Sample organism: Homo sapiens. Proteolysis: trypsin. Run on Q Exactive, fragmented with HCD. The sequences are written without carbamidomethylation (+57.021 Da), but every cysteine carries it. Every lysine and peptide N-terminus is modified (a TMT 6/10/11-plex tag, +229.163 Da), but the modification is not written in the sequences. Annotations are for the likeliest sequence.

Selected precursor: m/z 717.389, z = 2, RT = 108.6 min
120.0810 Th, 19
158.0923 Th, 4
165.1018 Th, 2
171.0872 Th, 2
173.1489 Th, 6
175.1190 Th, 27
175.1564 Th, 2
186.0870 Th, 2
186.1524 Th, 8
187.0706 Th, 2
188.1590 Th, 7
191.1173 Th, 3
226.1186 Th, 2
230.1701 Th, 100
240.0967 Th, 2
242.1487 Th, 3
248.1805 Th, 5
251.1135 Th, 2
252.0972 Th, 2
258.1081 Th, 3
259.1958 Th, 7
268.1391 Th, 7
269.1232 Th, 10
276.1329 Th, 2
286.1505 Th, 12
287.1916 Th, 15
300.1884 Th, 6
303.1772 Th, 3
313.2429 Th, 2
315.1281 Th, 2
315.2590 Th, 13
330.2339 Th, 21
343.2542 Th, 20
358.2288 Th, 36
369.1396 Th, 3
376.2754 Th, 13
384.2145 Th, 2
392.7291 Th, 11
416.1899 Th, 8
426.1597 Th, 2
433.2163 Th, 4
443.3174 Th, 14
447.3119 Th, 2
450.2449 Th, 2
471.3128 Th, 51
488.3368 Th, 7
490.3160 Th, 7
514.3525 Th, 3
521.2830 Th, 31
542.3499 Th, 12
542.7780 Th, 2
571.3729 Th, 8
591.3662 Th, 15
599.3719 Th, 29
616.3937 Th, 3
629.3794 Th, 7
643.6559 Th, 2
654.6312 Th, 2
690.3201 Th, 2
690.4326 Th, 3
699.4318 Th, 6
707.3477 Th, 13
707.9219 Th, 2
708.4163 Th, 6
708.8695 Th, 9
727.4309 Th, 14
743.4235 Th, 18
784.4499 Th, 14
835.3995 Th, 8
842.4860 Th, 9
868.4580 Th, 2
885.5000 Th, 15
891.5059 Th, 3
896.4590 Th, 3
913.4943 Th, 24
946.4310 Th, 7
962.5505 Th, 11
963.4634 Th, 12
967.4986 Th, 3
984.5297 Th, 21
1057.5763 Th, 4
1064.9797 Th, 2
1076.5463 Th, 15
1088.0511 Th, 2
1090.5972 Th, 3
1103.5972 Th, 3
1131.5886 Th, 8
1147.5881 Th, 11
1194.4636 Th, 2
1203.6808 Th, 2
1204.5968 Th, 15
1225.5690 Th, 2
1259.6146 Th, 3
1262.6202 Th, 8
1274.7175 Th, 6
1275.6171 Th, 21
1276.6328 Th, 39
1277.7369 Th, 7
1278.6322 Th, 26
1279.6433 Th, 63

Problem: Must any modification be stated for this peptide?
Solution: No, none to report.

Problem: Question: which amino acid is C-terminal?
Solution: Residue: arginine (R).

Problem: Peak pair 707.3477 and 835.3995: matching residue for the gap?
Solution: Peak-to-peak difference 128.0518; matches glutamine (Q), residue mass 128.0586.

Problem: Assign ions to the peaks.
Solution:
y1 +R 175.1190
y2 +Q 303.1772
y3 +F 450.2449
y4 +A 521.2830
y6 +GE 707.3477
y7 +Q 835.3995
y8 +Q 963.4634
y9 +L 1076.5463
y10 +A 1147.5881
b1 +G 287.1916
b2 +A 358.2288
b3 +L 471.3128
b4 +Q 599.3719
b5 +Q 727.4309
b6 +G 784.4499
b7 +E 913.4943
b8 +A 984.5297
y1-NH3 158.0923
y2-NH3 286.1505
y3-NH3 433.2163
y6-NH3 690.3201
y8-NH3 946.4310
b7-NH3 896.4590
b8-NH3 967.4986
a1 259.1958
a2 330.2339
a3 443.3174
a4 571.3729
a5 699.4318
a7 885.5000
prec-NH3²⁺ 708.8695
QG internal 186.0870
GE internal 187.0706
GEA-H2O internal 240.0967
LQ internal 242.1487
GEA internal 258.1081
FQ internal 276.1329
QGE internal 315.1281
immonium F 120.0810
cleaved tag 230.1701

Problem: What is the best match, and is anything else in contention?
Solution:
1) GALQQGEAFQR: 0.99
Likely co-fragmented peptide: LQASNVTNK [z=2] - y1 376.2754, y2 490.3160, b3 542.3499, y3 591.3662, b4 629.3794, y4 690.4326, b5 743.4235, y6 891.5059, y7 962.5505